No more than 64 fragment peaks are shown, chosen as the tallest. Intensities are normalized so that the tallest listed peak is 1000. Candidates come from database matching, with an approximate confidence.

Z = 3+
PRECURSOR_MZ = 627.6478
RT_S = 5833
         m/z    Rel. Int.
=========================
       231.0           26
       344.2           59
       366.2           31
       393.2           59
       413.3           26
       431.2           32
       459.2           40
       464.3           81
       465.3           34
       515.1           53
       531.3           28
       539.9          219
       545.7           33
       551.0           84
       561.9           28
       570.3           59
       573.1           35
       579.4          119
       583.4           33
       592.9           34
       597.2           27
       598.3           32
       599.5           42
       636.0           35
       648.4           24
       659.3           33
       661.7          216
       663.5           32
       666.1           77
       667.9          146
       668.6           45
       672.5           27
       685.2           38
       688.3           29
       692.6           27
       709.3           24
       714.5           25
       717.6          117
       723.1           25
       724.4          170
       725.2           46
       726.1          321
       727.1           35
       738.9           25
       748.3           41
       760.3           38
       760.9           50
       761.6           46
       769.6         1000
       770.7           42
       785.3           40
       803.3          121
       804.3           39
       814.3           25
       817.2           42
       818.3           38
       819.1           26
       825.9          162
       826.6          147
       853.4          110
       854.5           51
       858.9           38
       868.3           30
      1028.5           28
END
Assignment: DDLSEKDPQELFAFVK 0.99
Elemental formula: C85H129N19O29; Mass error: +0.6 ppm; Organism: Schizosaccharomyces pombe; Measured neutral mass: 1879.922 Da; Order not shown by the fragments: P8-Q9, L11-F12, F14-K16
Labelled peaks: y13^2 (769.6); y12^2 (726.1); y9^2 (539.9); y11^2 (661.7); y6 (724.4); y14^2 (825.9); b7 (803.3); b10^2 (579.4); y7 (853.4); y14^3 (551.0); y4 (464.3); y3 (393.2); b3 (344.2); y7+i (854.5); b7-H2O (785.3); b7+i (804.3); y4+i (465.3); b4 (431.2); b6 (688.3); b9 (1028.5); b2 (231.0); b12^2 (709.3)

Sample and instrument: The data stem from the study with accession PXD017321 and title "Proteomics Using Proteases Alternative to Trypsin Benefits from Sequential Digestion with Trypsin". This one is from Schizosaccharomyces pombe OY26. Recorded for this sample: strain: oy26; material: whole cell lysate; extract: in-gel digest with AspN. Digestion protease: Asp-N. Spectra were recorded on LTQ Orbitrap Elite using CID fragmentation. The fragment scans are low resolution (about ±0.5 m/z).